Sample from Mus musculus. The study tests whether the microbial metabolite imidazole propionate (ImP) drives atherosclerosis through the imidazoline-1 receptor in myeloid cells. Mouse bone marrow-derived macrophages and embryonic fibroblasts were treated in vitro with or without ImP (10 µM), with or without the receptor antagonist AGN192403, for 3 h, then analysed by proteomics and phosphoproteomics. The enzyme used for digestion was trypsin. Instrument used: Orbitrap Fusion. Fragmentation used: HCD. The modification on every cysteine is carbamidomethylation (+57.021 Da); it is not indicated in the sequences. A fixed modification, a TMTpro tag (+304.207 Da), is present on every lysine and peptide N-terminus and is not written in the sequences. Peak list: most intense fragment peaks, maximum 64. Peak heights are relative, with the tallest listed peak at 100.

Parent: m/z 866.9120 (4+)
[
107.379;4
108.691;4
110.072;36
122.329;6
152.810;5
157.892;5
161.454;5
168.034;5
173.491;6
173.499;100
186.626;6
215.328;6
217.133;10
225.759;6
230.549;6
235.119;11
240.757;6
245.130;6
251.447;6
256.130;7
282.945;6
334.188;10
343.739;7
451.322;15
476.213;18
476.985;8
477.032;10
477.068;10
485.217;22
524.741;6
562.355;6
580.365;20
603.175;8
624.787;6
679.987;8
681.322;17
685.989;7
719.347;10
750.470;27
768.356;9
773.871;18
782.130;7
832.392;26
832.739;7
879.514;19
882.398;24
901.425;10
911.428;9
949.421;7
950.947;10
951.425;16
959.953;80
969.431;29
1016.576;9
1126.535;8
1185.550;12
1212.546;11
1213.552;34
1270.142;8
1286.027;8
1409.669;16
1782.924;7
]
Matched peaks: y1 = 451.322, y2 = 580.365, y4 = 750.470, y5 = 879.514, y6 = 1016.576, y9++ = 719.347, y11++ = 832.392, y13++ = 911.428, y14++ = 959.953, y15+++ = 685.989, y17++ = 1126.535, y19+++ = 832.739, b3 = 681.322, b4 = 768.356, b5 = 882.398, b6 = 969.431, b8 = 1213.552, b10 = 1409.669, b11++ = 773.871, b14++ = 901.425, y2-H2O = 562.355, y14-H2O++ = 950.947, b6-H2O = 951.425, a8 = 1185.550, internal PF-CO = 217.133, internal HP = 235.119, internal PF = 245.130, internal PGT = 256.130, internal PVH = 334.188, H immonium = 110.072
First choice: SCESNSPFPVHPGTPECCTHEGLEK [0.99]
Mods: only the fixed ones
Molecular formula: C134[13C]14H228N36[15N]4O49S3
Theoretical neutral mass: 3463.6092 Da
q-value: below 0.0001
Organism: Bos taurus
Measured neutral mass: 3463.619 Da
Residues the ladder does not order: S1-E3, P7-F8, P9-V10, G13-T14, P15-E16, C17-T19, G22-L23